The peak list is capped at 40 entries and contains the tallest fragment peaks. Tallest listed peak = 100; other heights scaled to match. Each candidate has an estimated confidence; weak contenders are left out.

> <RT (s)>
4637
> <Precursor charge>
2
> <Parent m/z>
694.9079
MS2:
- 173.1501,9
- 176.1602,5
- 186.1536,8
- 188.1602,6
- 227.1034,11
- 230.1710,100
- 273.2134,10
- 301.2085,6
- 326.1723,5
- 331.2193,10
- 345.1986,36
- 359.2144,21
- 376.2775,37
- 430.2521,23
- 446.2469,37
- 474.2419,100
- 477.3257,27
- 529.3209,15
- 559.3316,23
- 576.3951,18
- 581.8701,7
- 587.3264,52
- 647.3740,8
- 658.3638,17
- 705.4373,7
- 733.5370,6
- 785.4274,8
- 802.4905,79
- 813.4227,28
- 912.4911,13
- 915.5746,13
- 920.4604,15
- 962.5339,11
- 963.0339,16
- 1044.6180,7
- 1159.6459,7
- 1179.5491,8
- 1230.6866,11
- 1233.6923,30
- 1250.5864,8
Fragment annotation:
227.1034: internal-PE
230.1710: intact tag
326.1723: internal-PEV
345.1986: b1
376.2775: y1
446.2469: a2
474.2419: b2
477.3257: y2
559.3316: a3
576.3951: y3
587.3264: b3
705.4373: y4
785.4274: a5
802.4905: y5
813.4227: b5
912.4911: b6
915.5746: y6
1044.6180: y7
Top hit: (+229.16)-DELPEVTK(+229.16) (prob. 99%)
Elemental formula: C56[13C]8H107N11[15N]2O20 | Precursor mass error: +3.5 ppm | Intensity explained: 70% | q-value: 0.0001 | Measured neutral mass: 1387.801 Da

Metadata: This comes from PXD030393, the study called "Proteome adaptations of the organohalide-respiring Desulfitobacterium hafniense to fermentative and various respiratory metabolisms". organism=Desulfitobacterium hafniense DCB-2. Proteolysis was carried out with trypsin. For these measurements the instrument was Orbitrap Fusion Lumos and fragmentation was done by HCD.